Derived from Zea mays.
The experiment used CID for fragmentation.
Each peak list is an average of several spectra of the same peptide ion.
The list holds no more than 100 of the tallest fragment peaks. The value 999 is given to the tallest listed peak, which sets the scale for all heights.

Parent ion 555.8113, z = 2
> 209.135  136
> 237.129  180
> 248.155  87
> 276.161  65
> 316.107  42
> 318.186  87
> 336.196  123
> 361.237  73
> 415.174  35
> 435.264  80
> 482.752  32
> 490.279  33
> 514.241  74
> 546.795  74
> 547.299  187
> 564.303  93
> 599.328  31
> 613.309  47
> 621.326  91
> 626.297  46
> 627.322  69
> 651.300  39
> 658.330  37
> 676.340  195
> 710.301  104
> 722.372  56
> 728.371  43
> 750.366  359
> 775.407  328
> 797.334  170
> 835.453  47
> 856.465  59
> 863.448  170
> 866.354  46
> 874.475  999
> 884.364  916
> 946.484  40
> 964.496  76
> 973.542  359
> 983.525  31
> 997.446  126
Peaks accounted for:
y2+ +TK 248.155
y3+ +L 361.237
y4+ +E 490.279
y5+ +G 547.299
y6+ +E 676.340
y7+ +V 775.407
y8+ +V 874.475
y9+ +V 973.542
b2+ +HV 237.129
b3+ +V 336.196
b4+ +V 435.264
b5+ +E 564.303
b6+ +G 621.326
b7+ +E 750.366
b8+ +L 863.448
b9+ +T 964.496
b9++ 482.752
y6-H2O+ 658.330
y8-H2O+ 856.465
b3-H2O+ 318.186
b9-H2O+ 946.484
a2+ 209.135
a7+ 722.372
a8+ 835.453
p-H2O++ 546.795
internal EGE 316.107
internal VEGE 415.174
Proposed peptide: HVVVEGELTK
Estimated probability: 99%
Monoisotopic mass: 1109.6081 Da
Explained intensity: 69%
Bond coverage: 9 of 9
Order taken from the database: none